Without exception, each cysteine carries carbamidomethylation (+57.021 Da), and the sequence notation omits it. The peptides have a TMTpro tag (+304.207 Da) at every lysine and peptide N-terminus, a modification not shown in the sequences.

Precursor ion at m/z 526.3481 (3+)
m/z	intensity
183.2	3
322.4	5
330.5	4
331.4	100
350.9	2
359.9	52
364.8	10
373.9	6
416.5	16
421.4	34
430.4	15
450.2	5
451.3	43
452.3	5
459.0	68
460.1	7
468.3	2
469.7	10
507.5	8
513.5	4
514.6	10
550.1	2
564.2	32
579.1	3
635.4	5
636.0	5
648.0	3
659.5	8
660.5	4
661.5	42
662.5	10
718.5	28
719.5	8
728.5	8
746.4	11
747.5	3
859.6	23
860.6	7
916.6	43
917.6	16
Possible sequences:
1. LIQSLGPLK (99%)
Formula: C61[13C]14H131N13[15N]4O18 | Theoretical neutral mass: 1576.0209 Da | Precursor error: +1.0 ppm | Share of listed intensity explained: 89% | From protein: inositol-1,4-bisphosphate 1-phosphatase (Inpp1, A0ABK0LV86) | Location: 432-440 | Taxon: Rattus norvegicus
Peak labels: 451.3 is y(1); 661.5 is y(3); 331.4 is y(3) 2+; 718.5 is y(4); 359.9 is y(4) 2+; 416.5 is y(5) 2+; 659.5 is b(3); 746.4 is b(4); 373.9 is b(4) 2+; 859.6 is b(5); 430.4 is b(5) 2+; 916.6 is b(6); 459.0 is b(6) 2+; 507.5 is b(7) 2+; 564.2 is b(8) 2+; 728.5 is b(4)-H2O; 364.8 is b(4)-H2O 2+; 421.4 is b(5)-H2O 2+; 452.3 is y(1) isotope; 660.5 is b(3) isotope; 662.5 is y(3) isotope; 719.5 is y(4) isotope; 747.5 is b(4) isotope; 860.6 is b(5) isotope; 917.6 is b(6) isotope

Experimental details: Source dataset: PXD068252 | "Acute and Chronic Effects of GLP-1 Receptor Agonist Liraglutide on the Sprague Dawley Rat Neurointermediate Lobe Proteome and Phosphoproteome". The sample comes from Rattus norvegicus. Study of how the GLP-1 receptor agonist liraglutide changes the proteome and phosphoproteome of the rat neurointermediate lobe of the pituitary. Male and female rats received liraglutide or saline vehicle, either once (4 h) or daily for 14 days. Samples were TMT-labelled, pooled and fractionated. Proteins were digested with trypsin. Tandem mass spectra were obtained on Orbitrap Fusion Lumos by means of CID fragmentation. Fragments were measured at unit resolution, so match them within 0.5 m/z.